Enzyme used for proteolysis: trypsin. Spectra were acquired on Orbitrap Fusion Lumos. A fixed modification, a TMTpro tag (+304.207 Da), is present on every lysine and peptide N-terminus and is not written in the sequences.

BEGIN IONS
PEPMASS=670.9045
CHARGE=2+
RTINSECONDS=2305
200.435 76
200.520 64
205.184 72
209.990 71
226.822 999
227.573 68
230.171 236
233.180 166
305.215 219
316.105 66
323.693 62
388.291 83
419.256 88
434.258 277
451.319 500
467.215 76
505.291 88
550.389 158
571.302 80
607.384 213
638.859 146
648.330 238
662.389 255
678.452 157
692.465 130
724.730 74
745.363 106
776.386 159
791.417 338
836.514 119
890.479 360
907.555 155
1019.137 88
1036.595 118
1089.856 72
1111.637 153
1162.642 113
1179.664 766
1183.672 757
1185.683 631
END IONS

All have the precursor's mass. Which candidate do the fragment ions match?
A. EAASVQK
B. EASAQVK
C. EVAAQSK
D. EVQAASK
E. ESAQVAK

Answer: B
Matched b and y ion counts: 7 for A, 9 for B, 4 for C, 4 for D and 4 for E.

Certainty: 95%
Ions assigned: [(451.319, "y1+"), (890.479, "b6+"), (791.417, "b5+"), (434.258, "b1+"), (662.389, "p-NH3++"), (305.215, "intact tag"), (550.389, "y2+"), (678.452, "y3+"), (907.555, "y6+"), (836.514, "y5+"), (505.291, "b2+")]